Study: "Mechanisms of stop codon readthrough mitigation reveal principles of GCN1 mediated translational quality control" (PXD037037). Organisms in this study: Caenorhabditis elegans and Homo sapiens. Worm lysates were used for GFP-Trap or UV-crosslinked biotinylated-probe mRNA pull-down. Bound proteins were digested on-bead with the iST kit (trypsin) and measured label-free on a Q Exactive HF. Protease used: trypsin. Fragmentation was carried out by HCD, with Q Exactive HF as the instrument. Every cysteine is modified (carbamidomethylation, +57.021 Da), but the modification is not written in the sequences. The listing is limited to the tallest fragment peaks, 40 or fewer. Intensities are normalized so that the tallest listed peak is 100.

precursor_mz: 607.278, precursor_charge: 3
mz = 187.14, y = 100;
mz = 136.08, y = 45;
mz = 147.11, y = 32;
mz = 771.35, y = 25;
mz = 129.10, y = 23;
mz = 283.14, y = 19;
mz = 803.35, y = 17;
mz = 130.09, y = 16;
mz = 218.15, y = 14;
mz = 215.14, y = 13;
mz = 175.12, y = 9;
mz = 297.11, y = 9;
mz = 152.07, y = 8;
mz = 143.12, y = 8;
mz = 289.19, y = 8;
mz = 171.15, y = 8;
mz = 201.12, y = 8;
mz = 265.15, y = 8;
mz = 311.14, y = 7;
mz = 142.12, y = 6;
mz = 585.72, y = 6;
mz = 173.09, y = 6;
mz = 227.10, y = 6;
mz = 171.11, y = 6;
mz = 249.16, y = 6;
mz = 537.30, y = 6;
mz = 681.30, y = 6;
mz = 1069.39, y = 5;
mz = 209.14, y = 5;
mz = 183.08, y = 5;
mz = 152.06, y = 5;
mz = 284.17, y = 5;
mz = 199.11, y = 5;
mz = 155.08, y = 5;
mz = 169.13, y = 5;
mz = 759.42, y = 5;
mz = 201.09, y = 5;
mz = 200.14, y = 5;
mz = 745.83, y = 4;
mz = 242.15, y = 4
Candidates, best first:
1) TIDENRYEM[+15.9949]DTFAAK	high
Mods: oxidation on M9
Formula: C77H118N20O29S
Theoretical neutral mass: 1818.8094 Da
Explained intensity: 65%
Backbone bonds with an ion: 6 of 14
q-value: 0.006
Taxon: Caenorhabditis elegans
Observed mass: 1818.812 Da
Order taken from the database: T1-I2, E4-D10, T11-F12
Annotation:
129.10: y1-H2O
130.09: y1-NH3
136.08: imm Y
147.11: y1
187.14: a2
200.14: y2-H2O
201.12: y2-NH3
215.14: b2
218.15: y2
289.19: y3
537.30: y5
745.83: y12++
771.35: y13-CH4SO++
803.35: y13++